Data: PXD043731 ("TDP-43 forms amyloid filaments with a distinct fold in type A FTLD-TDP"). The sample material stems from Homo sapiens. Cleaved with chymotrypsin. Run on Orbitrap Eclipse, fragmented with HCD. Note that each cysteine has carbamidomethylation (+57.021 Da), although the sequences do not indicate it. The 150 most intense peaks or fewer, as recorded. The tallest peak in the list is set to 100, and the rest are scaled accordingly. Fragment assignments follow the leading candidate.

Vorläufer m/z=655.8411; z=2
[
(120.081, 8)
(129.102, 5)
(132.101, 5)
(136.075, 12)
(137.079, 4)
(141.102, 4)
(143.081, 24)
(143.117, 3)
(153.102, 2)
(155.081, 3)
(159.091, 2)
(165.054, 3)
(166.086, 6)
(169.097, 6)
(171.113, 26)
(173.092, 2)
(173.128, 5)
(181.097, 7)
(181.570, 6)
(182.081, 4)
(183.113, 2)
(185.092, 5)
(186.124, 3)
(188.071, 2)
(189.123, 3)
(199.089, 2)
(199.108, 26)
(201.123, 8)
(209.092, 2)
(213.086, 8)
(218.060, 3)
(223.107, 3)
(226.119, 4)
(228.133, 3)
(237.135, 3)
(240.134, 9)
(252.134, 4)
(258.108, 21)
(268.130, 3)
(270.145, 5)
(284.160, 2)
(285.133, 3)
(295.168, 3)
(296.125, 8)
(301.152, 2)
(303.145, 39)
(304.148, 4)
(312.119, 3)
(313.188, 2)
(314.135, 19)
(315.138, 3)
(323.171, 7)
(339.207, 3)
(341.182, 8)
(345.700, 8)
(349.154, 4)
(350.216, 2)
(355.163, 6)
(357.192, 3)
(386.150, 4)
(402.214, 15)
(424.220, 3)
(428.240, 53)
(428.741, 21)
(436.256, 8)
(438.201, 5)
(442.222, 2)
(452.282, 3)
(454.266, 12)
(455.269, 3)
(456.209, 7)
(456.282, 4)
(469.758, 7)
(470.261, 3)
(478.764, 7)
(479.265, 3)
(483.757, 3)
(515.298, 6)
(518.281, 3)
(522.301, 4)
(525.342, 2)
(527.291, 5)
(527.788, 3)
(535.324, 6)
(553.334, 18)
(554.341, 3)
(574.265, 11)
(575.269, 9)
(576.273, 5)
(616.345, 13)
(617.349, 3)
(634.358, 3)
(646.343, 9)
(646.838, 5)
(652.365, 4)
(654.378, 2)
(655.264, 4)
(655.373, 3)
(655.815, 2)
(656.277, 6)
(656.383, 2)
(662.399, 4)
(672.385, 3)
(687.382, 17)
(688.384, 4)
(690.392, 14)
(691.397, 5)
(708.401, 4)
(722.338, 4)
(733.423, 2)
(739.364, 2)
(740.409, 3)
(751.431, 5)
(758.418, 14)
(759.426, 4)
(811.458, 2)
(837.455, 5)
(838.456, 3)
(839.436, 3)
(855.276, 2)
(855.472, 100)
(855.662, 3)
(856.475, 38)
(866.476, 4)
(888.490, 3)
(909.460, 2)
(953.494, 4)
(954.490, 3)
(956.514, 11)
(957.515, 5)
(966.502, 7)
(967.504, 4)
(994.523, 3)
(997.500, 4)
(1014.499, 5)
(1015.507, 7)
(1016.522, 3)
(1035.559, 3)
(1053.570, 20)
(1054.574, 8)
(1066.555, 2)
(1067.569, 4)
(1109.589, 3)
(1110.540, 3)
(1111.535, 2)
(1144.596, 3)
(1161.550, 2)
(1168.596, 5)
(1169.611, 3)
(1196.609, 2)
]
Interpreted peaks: 166.086 is y1 | 303.145 is y2 | 402.214 is y3 | 515.298 is y4 | 616.345 is y5 | 687.382 is y6 | 758.418 is y7 | 855.472 is y8 | 428.240 is y8 2+ | 956.514 is y9 | 478.764 is y9 2+ | 1053.570 is y10 | 527.291 is y10 2+ | 1168.596 is y11 | 143.081 is b2 | 258.108 is b3 | 355.163 is b4 | 456.209 is b5 | 909.460 is b10 | 285.133 is y2-H2O | 740.409 is y7-H2O | 837.455 is y8-H2O | 469.758 is y9-H2O 2+ | 1035.559 is y10-H2O | 518.281 is y10-H2O 2+ | 438.201 is b5-H2O | 141.102 is PA-CO internal | 155.081 is AT-H2O internal | 169.097 is PA internal | 171.113 is PT-CO internal | 173.092 is AT internal | 181.097 is PT-H2O internal | 185.092 is DP-CO internal | 199.108 is PT internal | 213.086 is DP internal | 237.135 is VH internal | 240.134 is PAA internal | 252.134 is TPA-H2O internal | 270.145 is TPA internal | 296.125 is DPT-H2O internal | 314.135 is DPT internal | 341.182 is TPAA internal | 350.216 is IVH internal | 454.266 is PAATI internal | 553.334 is PAATIV internal | 120.081 is imm F | 304.148 is y2 iso1 | 315.138 is DPT internal iso1 | 428.741 is y8 2+ iso1 | 455.269 is PAATI internal iso1 | 470.261 is y9-H2O 2+ iso1 | 479.265 is y9 2+ iso1 | 527.788 is y10 2+ iso1 | 554.341 is PAATIV internal iso1 | 617.349 is y5 iso1 | 688.384 is y6 iso1 | 759.426 is y7 iso1 | 838.456 is y8-H2O iso1 | 856.475 is y8 iso1 | 957.515 is y9 iso1 | 1054.574 is y10 iso1
First choice: AADPTPAATIVHF (99%)
Modified residues: none
Theoretical neutral mass: 1309.6667 Da
Precursor error: +0.8 ppm
Intensity explained: 66%
Bonds covered: 11 of 12
Source protein: Tensin-1 (TNS1, Q9HBL0)
Residues: 1731-1743
Taxon: Homo sapiens
Neutral mass: 1309.668 Da
Order not fixed by the main ion series: none